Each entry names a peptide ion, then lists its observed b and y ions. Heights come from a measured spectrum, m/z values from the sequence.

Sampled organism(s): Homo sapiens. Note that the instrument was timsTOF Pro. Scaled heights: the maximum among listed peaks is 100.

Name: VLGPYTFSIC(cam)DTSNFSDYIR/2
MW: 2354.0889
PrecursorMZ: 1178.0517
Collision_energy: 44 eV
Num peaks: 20
213.160 86 b2
288.203 86 y2
451.266 69 y3
530.297 100 b5
566.293 89 y4
631.345 51 b6
653.325 42 y5
778.413 44 b7
800.394 70 y6
865.445 48 b8
914.437 13 y7
978.529 66 b9
1001.469 56 y8
1102.516 41 y9
1217.543 38 y10
1253.587 32 b11
1354.635 14 b12
1377.574 52 y11
1490.658 13 y12
1577.690 68 y13

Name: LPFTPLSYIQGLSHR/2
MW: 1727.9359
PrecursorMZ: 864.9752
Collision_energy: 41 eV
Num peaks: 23
211.144 89 b2
312.178 41 y2
358.213 67 b3
399.210 53 y3
459.260 93 b4
512.294 47 y4
556.313 75 b5
569.315 76 y5
669.397 65 b6
697.374 89 y6
810.458 13 y7
919.492 56 b8
973.521 52 y8
1032.576 29 b9
1060.553 29 y9
1160.635 32 b10
1173.637 17 y10
1270.690 100 y11
1330.741 15 b12
1371.738 67 y12
1417.773 37 b13
1518.806 87 y13
1554.832 37 b14

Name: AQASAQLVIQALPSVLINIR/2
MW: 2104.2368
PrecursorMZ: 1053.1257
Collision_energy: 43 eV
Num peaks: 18
402.246 39 y3
429.209 67 b5
557.268 100 b6
628.414 43 y5
670.352 36 b7
727.482 41 y6
769.420 48 b8
882.504 12 b9
911.567 81 y8
1010.563 44 b10
1024.651 98 y9
1081.600 59 b11
1095.688 59 y10
1194.684 35 b12
1223.747 49 y11
1336.831 12 y12
1435.900 59 y13
1548.984 12 y14

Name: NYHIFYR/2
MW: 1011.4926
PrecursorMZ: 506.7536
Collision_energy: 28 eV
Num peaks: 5
338.182 46 y2
415.172 35 b3
485.251 67 y3
598.335 65 y4
735.394 100 y5

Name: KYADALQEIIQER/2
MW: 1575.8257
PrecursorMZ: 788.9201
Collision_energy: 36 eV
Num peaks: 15
363.203 100 b3
432.220 67 y3
478.230 94 b4
545.304 14 y4
549.267 79 b5
662.351 36 b6
787.431 35 y6
790.409 14 b7
915.489 53 y7
1028.573 30 y8
1099.611 58 y9
1214.638 64 y10
1273.679 56 b11
1285.675 70 y11
1448.738 33 y12

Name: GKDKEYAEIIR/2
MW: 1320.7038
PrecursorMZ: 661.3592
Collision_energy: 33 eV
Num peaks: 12
301.151 75 b3
429.246 36 b4
530.330 14 y4
601.367 67 y5
764.430 88 y6
792.389 14 b7
893.473 100 y7
921.431 16 b8
1021.568 61 y8
1034.515 62 b9
1136.595 91 y9
1147.599 38 b10

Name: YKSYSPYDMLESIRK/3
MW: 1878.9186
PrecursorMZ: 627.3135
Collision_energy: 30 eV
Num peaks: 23
292.166 22 b2
303.214 37 y2
316.690 60 y5²⁺
363.676 54 b6²⁺
502.722 100 b8²⁺
503.330 59 y4
542.261 50 b4
626.324 43 y10²⁺
629.293 17 b5
632.373 64 y5
669.840 46 y11²⁺
726.346 55 b6
745.457 72 y6
751.371 28 y12²⁺
794.887 39 y13²⁺
876.497 31 y7
991.524 44 y8
1135.476 59 b9
1154.587 21 y9
1248.561 33 b10
1251.640 20 y10
1338.672 21 y11
1377.603 22 b11